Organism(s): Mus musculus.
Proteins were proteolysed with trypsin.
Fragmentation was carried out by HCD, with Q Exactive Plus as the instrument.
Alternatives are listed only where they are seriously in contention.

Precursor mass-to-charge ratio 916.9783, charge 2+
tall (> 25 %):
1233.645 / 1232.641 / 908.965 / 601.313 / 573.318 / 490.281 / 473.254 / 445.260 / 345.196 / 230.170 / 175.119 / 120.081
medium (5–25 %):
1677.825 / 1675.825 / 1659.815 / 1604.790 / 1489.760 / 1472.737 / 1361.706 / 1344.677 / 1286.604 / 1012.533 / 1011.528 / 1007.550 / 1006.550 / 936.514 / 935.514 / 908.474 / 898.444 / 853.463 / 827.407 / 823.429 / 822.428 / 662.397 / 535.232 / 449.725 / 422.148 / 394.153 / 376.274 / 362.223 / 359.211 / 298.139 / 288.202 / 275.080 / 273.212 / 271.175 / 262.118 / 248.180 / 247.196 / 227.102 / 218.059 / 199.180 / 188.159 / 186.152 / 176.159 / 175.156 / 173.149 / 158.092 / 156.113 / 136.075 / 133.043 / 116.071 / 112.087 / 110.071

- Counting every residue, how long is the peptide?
  It contains 14 residues.

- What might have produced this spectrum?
  1. [TMT6plex]-DQQPEAIC[Carbamidomethyl]GGFLIR, 99%

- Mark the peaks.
  y1 = 175.119, y2 = 288.202, y6 = 662.397, y7 = 822.428, y8 = 935.514, y9 = 1006.550, y11 = 1232.641, b1 = 345.196, b2 = 473.254, b3 = 601.313, b5 = 827.407, b6 = 898.444, b7 = 1011.528, y1-NH3 = 158.092, y2-NH3 = 271.175, a2 = 445.260, a3 = 573.318, int. C[Carbamidomethyl]G = 218.059, int. PE = 227.102, int. GGF = 262.118, int. C[Carbamidomethyl]GG = 275.080, int. PEA = 298.139, int. C[Carbamidomethyl]GGF = 422.148, immonium R-NH3 = 112.087, immonium F = 120.081, immonium C(cam) = 133.043, intact tag = 230.170, y7+i = 823.429, y8+i = 936.514, b7+i = 1012.533